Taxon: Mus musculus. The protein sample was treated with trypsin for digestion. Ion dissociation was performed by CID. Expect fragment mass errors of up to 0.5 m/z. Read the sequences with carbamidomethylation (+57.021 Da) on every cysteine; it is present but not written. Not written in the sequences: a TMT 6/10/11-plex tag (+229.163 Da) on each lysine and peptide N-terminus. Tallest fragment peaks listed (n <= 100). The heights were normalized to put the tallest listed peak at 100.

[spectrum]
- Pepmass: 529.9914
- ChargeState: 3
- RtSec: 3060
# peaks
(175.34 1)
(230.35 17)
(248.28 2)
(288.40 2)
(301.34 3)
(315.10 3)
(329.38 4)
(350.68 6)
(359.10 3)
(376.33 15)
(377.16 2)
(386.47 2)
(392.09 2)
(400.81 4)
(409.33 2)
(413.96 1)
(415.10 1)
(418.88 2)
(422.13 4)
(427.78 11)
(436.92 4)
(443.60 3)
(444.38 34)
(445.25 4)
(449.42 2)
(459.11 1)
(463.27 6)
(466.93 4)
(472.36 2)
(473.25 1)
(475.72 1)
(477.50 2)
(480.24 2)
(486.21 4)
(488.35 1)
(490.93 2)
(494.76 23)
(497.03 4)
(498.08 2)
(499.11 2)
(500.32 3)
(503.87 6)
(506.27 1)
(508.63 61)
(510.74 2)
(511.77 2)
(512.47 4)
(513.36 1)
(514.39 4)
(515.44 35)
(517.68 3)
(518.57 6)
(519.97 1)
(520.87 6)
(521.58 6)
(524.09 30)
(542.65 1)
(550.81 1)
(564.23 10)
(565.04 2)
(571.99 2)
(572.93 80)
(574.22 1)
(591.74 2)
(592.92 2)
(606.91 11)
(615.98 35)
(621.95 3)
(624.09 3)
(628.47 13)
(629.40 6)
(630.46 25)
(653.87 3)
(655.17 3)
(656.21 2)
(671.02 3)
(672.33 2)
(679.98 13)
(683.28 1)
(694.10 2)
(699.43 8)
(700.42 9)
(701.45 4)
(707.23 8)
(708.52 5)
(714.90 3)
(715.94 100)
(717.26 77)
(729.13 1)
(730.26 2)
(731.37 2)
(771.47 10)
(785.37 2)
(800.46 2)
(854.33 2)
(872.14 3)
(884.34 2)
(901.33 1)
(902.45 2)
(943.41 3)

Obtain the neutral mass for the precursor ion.
The expression (m/z − 1.00728) × 3 evaluates to 1586.952 Da.

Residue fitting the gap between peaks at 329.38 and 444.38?
A gap of 115.00 fits aspartate (D), residue mass 115.03.

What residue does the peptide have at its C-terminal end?
It is lysine (K).

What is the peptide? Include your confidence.
VDQGAATALRK - 0.99

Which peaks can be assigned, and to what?
- a1+, 301.34
- b1+, 329.38
- y1+, 376.33
- y1+ iso1, 377.16
- b7-H2O++, 427.78
- b2+, 444.38
- b2+ iso1, 445.25
- y8++, 508.63
- y2-H2O+, 514.39
- y2-NH3+, 515.44
- p-H2O+++, 524.09
- y9++, 572.93
- b10++, 606.91
- y3-NH3+, 628.47
- y10++, 630.46
- y4-NH3+, 699.43
- b5+, 700.42
- b5+ iso1, 701.45
- b6+, 771.47

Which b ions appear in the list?
b1, b2, b5, b6 and b10.